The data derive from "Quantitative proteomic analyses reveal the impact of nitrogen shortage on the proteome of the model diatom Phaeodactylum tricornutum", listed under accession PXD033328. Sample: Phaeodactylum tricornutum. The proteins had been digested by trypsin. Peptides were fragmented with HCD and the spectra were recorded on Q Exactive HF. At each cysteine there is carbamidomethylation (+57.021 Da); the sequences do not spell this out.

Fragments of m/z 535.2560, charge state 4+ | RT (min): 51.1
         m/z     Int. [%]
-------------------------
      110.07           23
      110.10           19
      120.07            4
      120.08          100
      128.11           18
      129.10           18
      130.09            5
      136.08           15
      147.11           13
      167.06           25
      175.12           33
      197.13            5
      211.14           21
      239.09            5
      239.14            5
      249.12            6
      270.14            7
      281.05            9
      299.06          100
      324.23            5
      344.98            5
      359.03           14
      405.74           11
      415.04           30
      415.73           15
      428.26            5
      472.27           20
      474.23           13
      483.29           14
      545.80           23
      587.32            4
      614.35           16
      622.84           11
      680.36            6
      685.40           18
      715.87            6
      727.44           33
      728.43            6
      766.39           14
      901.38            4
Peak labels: 110.07 (imm H), 120.08 (imm F), 175.12 (y1), 249.12 (a2), 415.73 (y7(2+)), 472.27 (y8(2+)), 474.23 (y4), 545.80 (y9(2+)), 901.38 (b8)
Peptide candidates:
#1 FEEHTADAM(+15.99)FLSLRPSDR	0.90
Modified residues: oxidation on M9
Elemental formula: C92H140N26O31S
Calculated mass: 2136.9899 Da
Mass error: +2.4 ppm
Intensity explained: 34%
Bonds covered: 6 of 17
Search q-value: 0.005
Protein match: G protein beta subunit (PHATRDRAFT_21897, B7G4U5)
Position in protein: 180-197
Measured neutral mass: 2136.995 Da
Residues whose order the peaks leave open: F1-A8, S12-R14, P15-D17